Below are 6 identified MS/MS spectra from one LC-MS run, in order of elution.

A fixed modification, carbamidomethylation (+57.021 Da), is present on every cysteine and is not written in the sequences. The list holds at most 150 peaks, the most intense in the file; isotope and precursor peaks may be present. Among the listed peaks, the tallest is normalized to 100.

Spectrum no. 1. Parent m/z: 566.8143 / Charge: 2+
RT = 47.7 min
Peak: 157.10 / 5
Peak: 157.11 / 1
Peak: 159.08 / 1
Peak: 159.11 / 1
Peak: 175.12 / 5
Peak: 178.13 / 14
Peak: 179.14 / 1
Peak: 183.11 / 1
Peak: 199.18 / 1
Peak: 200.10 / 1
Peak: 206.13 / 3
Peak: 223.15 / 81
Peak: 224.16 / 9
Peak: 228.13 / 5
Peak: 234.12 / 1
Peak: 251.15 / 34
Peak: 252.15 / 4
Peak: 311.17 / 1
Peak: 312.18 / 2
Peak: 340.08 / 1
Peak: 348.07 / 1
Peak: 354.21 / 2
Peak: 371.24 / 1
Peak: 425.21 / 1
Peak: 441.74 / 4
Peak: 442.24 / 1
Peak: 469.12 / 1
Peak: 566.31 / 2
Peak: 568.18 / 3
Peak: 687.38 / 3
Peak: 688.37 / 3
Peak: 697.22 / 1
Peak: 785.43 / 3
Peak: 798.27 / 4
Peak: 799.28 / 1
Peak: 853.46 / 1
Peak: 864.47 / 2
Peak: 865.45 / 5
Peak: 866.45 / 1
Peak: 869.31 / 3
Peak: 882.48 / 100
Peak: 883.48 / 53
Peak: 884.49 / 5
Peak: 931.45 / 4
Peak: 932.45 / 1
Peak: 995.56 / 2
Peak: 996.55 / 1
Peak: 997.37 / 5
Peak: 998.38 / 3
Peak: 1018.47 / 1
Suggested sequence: HIPGGVNSPVR (90%)
Peak assignments:
157.10: internal-GV
157.11: y1-H2O
175.12: y1
223.15: a2
224.16: a2 M+1
251.15: b2
252.15: b2 M+1
311.17: internal-PGGV
354.21: y3-NH3
371.24: y3
425.21: internal-PGGVN
441.74: y9^2
785.43: y8
864.47: y9-H2O
865.45: y9-NH3
866.45: y9-NH3 M+1
882.48: y9
883.48: y9 M+1
884.49: y9 M+2
995.56: y10

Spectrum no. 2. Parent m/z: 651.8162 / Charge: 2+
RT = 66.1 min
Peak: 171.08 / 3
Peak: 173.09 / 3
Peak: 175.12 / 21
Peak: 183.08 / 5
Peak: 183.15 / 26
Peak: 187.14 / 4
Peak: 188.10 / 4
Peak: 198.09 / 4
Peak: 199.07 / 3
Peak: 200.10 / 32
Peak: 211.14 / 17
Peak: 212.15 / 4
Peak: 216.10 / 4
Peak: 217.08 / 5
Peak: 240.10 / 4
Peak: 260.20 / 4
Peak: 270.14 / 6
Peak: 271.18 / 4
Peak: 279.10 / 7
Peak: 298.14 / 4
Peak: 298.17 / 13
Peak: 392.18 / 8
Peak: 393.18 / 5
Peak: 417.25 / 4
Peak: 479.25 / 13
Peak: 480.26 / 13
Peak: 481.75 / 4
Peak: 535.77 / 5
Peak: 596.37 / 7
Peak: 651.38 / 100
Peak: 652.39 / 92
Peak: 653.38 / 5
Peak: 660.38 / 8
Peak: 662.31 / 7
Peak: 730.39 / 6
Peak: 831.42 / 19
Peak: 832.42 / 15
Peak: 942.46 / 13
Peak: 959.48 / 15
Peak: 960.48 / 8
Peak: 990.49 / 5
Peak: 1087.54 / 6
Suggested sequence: NTQQGLDEIER (99%)
Peak assignments:
175.12: y1
188.10: a2
198.09: b2-H2O
199.07: b2-NH3
216.10: b2
417.25: y3
831.42: y7
832.42: y7 M+1
942.46: y8-NH3
959.48: y8
960.48: y8 M+1
1087.54: y9

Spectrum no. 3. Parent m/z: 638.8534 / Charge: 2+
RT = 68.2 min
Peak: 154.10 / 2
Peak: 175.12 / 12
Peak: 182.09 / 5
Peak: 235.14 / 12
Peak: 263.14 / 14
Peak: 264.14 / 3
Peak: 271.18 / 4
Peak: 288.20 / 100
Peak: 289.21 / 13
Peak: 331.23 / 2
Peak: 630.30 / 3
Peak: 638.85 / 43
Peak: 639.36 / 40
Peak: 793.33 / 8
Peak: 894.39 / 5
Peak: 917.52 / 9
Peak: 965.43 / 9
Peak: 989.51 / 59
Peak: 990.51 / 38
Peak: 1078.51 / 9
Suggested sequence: VYLTGSRPDIR (90%)
Peak assignments:
175.12: y1
235.14: a2
263.14: b2
271.18: y2-NH3
288.20: y2
289.21: y2 M+1
638.85: p^2
639.36: p^2 M+1
989.51: b9
990.51: b9 M+1

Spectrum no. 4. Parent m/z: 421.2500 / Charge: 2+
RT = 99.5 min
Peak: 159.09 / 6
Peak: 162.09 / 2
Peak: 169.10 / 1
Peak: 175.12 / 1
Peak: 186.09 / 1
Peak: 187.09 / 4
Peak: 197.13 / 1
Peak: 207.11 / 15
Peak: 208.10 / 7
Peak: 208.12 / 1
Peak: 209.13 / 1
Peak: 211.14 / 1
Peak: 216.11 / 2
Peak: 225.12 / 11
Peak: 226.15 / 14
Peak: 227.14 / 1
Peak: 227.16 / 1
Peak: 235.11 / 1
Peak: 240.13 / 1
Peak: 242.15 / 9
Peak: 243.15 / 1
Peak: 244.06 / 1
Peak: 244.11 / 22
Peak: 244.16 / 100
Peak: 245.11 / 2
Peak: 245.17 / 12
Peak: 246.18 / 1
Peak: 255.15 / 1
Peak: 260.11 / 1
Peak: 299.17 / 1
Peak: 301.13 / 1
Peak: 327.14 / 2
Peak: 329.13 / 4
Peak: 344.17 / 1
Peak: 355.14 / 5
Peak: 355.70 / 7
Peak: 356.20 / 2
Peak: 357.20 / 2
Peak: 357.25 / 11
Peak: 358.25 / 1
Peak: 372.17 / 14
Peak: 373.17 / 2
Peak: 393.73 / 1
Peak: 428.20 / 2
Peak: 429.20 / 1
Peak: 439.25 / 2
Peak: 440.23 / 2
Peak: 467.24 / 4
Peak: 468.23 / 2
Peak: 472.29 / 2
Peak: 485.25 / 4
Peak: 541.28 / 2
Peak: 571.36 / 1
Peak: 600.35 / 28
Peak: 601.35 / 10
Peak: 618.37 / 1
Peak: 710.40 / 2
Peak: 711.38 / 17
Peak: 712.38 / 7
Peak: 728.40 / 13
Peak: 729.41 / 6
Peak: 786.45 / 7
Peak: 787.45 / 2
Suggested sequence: LQGWLPK (99%)
Peak assignments:
159.09: imm(W)
186.09: internal-QG
211.14: internal-LP
216.11: internal-GW-CO
225.12: b2-NH3
226.15: y2-H2O
227.14: y2-NH3
227.16: y2-H2O M+1
242.15: b2
243.15: b2 M+1
244.11: internal-GW
244.16: y2
245.11: internal-GW M+1
245.17: y2 M+1
299.17: b3
357.25: y3
358.25: y3 M+1
372.17: internal-QGW
373.17: internal-QGW M+1
467.24: b4-H2O
485.25: b4
600.35: y5
601.35: y5 M+1
711.38: y6-NH3
712.38: y6-NH3 M+1
728.40: y6
729.41: y6 M+1

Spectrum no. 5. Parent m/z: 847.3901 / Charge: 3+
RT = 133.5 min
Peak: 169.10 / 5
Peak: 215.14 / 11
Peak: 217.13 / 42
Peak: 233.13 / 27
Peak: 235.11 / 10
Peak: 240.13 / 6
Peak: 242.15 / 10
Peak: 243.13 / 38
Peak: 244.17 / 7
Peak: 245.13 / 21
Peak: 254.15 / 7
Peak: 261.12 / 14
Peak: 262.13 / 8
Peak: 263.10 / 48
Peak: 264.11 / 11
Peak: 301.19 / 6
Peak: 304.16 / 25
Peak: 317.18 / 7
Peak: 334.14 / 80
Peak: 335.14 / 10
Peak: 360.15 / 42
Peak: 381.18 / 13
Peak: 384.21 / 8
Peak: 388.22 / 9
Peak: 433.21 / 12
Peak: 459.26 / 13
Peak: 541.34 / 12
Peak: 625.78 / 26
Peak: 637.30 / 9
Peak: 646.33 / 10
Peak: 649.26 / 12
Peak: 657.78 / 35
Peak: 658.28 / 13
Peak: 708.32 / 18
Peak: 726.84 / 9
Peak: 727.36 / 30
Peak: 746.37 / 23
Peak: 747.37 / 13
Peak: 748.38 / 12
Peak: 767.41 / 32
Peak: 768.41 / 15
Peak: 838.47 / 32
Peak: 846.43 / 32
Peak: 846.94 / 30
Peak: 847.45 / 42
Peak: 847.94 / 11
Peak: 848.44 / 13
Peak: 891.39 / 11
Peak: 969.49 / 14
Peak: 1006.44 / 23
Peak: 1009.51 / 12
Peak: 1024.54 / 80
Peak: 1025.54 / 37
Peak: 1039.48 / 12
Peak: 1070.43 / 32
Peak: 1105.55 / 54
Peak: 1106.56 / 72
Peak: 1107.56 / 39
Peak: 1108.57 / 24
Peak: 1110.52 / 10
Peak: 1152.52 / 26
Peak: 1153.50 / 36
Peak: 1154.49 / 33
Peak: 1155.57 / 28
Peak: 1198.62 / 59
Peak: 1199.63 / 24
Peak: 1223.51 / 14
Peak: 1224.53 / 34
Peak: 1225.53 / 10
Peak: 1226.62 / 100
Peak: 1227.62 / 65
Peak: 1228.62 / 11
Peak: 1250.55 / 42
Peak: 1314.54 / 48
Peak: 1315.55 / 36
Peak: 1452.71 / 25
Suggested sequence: GSIPVRLDADMAPFDSCAQQSM(ox)K (90%)
Peak assignments:
240.13: b3-H2O
317.18: y3-CH4SO
360.15: internal-PFD
381.18: y3
625.78: y11-CH4SO^2
637.30: y5
649.26: y11-NH3^2
657.78: y11^2
658.28: y11^2 M+1
727.36: b14-NH3^2
838.47: b8
1024.54: b10
1025.54: b10 M+1
1070.43: y9
1155.57: b11
1198.62: a12
1199.63: a12 M+1
1226.62: b12
1227.62: b12 M+1
1228.62: b12 M+2
1250.55: y11-CH4SO
1314.54: y11
1315.55: y11 M+1
1452.71: b14-H2O

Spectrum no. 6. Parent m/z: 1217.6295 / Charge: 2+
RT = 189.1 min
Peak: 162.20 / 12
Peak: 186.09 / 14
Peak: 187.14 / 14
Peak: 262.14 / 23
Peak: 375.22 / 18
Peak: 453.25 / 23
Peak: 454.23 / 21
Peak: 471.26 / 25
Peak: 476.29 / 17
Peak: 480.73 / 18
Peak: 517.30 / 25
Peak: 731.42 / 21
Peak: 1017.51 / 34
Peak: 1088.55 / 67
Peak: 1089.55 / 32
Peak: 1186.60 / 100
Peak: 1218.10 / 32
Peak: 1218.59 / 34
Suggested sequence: TLANAIADSAAFSIAGGGDTLAAIDK (90%)
Peak assignments:
186.09: internal-AN
187.14: a2
262.14: y2
375.22: y3
453.25: b5-H2O
454.23: b5-NH3
471.26: b5
517.30: y5
731.42: y7
1017.51: y11
1088.55: y12
1089.55: y12 M+1

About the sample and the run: Species: Pseudomonas aeruginosa PAO1. Proteomic study of how zinc availability affects Pseudomonas aeruginosa, comparing cultures grown in M9 minimal medium with or without 14.2 µM added Zn2+. Strain MPAO1 and a cntM knockout unable to make the zinc-complexing metabolite pseudopaline were used, with biological triplicates analysed by both DDA and DIA. Sample details: material: cells; medium: M9 minimal medium; time: 16 h (mid-log phase). Cleaved with trypsin. Which instrument? Q Exactive.